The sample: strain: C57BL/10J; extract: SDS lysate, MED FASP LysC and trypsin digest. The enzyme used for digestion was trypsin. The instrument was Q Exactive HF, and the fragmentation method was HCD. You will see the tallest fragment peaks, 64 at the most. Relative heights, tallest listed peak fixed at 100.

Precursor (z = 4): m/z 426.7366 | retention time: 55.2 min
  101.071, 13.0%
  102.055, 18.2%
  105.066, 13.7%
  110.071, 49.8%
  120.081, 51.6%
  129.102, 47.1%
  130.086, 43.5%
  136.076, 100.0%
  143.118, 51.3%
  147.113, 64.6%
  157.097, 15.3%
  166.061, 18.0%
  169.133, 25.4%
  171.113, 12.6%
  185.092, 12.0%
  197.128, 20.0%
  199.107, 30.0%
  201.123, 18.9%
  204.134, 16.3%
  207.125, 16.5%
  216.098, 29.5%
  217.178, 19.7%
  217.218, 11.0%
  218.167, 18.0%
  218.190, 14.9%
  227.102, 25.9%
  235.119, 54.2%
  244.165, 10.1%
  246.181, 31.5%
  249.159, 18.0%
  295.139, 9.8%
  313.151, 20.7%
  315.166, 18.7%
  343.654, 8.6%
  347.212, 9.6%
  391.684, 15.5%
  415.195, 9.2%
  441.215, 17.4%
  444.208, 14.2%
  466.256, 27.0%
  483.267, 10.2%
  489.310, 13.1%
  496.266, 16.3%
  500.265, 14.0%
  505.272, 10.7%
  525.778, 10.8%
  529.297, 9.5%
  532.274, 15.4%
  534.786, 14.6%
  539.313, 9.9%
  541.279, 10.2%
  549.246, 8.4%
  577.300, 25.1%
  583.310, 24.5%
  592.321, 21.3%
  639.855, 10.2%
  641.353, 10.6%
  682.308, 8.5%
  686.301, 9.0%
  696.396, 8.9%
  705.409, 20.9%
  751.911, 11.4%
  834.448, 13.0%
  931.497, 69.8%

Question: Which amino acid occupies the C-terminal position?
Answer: That is lysine (K).

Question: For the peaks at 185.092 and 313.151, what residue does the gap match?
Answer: Difference 128.059, in line with glutamine (Q) (residue mass 128.059).

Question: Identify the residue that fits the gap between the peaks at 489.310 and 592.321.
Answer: Between the peaks lies a gap of 103.011, matching cysteine (C), for which the residue mass is 103.009.

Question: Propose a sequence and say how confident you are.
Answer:
1. PSQILPHPELCSVRK | 99%

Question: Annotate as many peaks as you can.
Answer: 147.113 is y1 | 489.310 is y4 | 592.321 is y5 | 705.409 is y6 | 834.448 is y7 | 931.497 is y8 | 466.256 is y8²⁺ | 534.786 is y9²⁺ | 583.310 is y10²⁺ | 639.855 is y11²⁺ | 696.396 is y12²⁺ | 185.092 is b2 | 313.151 is b3 | 539.313 is b5 | 500.265 is b9²⁺ | 129.102 is y1-H2O | 130.086 is y1-NH3 | 525.778 is y9-H2O²⁺ | 751.911 is y13-NH3²⁺ | 295.139 is b3-H2O | 157.097 is a2 | 101.071 is imm. Q | 102.055 is imm. E | 110.071 is imm. H

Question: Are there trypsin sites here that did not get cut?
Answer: The count is 1, after R14.